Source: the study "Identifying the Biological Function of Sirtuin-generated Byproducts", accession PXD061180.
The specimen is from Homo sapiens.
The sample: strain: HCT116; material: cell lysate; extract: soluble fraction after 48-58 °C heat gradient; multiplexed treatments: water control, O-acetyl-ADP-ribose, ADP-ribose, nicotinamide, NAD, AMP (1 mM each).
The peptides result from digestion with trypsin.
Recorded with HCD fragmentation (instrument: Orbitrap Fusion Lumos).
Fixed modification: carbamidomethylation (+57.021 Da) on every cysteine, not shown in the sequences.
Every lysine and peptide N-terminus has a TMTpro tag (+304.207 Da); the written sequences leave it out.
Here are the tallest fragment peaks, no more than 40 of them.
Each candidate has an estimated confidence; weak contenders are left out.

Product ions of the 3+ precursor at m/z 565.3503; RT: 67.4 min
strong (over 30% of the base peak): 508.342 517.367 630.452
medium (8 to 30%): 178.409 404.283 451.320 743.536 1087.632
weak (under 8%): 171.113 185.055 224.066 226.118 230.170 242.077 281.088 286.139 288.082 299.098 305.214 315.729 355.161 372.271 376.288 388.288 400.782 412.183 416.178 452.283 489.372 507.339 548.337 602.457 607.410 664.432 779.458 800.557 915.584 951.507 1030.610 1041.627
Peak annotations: y1 at 451.320 | y2 at 508.342 | y3 at 607.410 | y4 at 664.432 | y5 at 779.458 | y7 at 951.507 | b1 at 404.283 | b2 at 517.367 | b3 at 630.452 | b4 at 743.536 | b5 at 800.557 | b6 at 915.584 | b7 at 1030.610 | b8 at 1087.632 | a1 at 376.288 | a2 at 489.372 | a3 at 602.457 | internal LG at 171.113 | internal LGD at 286.139 | internal GDS(+27.99) at 288.082 | tag ion at 305.214
Rank 1: VIILGDS(+27.99)GVGK (0.90)
Modified residues: formylation on S7
Chemical formula: C64[13C]14H134N14[15N]4O22
Monoisotopic mass: 1693.0271 Da
Precursor mass error: +1.2 ppm
Intensity explained: 79%
Backbone bonds with an ion: 10 of 10
Protein match: Ras-related protein Rab-7a (RAB7A, P51149)
Protein positions: 11-21
Species: Homo sapiens
Neutral mass: 1693.029 Da
Stretches of unproven order: none